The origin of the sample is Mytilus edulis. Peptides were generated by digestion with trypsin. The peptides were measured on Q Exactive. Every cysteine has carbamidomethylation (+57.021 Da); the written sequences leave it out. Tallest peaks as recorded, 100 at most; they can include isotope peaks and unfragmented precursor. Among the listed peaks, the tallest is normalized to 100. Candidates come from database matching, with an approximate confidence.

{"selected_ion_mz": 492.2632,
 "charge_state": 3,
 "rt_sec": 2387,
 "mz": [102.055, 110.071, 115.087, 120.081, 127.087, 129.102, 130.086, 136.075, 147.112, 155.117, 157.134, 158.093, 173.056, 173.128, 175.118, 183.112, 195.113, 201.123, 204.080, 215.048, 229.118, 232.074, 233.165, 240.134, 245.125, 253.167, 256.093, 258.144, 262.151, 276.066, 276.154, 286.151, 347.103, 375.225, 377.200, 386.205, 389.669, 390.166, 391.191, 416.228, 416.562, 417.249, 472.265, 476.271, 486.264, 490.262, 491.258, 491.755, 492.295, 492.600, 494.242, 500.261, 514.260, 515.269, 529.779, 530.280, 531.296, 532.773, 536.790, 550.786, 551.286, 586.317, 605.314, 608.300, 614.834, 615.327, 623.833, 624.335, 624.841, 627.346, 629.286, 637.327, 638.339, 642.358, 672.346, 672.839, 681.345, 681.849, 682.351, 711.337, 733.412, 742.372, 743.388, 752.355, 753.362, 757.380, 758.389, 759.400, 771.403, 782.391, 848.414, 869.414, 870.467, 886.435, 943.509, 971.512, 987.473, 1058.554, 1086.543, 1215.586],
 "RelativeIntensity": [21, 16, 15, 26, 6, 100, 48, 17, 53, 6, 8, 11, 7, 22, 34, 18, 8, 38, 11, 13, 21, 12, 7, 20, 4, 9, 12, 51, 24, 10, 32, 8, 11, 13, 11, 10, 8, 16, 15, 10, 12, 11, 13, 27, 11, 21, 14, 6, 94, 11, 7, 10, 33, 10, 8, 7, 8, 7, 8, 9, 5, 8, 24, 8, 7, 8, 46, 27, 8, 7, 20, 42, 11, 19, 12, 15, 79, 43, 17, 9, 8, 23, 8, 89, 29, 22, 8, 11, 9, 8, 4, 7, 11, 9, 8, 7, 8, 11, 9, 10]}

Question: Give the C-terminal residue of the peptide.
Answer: Lysine, symbol K.

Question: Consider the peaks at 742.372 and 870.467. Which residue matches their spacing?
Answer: The gap is 128.095, which matches lysine (K), residue mass 128.095.

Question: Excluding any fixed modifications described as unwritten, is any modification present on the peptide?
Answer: No, none.

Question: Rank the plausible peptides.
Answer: LDLREDKETVEK [very high, 99%]

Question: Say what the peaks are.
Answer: 147.112 is y1 | 276.154 is y2 | 375.225 is y3 | 476.271 is y4 | 605.314 is y5 | 733.412 is y6 | 623.833 is y10^2+ | 416.228 is y10^3+ | 681.345 is y11^2+ | 229.118 is b2 | 627.346 is b5 | 742.372 is b6 | 870.467 is b7 | 500.261 is b8^2+ | 550.786 is b9^2+ | 129.102 is y1-H2O | 130.086 is y1-NH3 | 258.144 is y2-H2O | 614.834 is y10-H2O^2+ | 615.327 is y10-NH3^2+ | 672.346 is y11-H2O^2+ | 672.839 is y11-NH3^2+ | 201.123 is a2 | 486.264 is p-H2O^3+ | 514.260 is int. DLRE | 102.055 is immonium E | 416.562 is y10^3+ isotope | 551.286 is b9^2+ isotope | 624.335 is y10^2+ isotope | 624.841 is y10^2+ 2nd isotope | 681.849 is y11^2+ isotope | 682.351 is y11^2+ 2nd isotope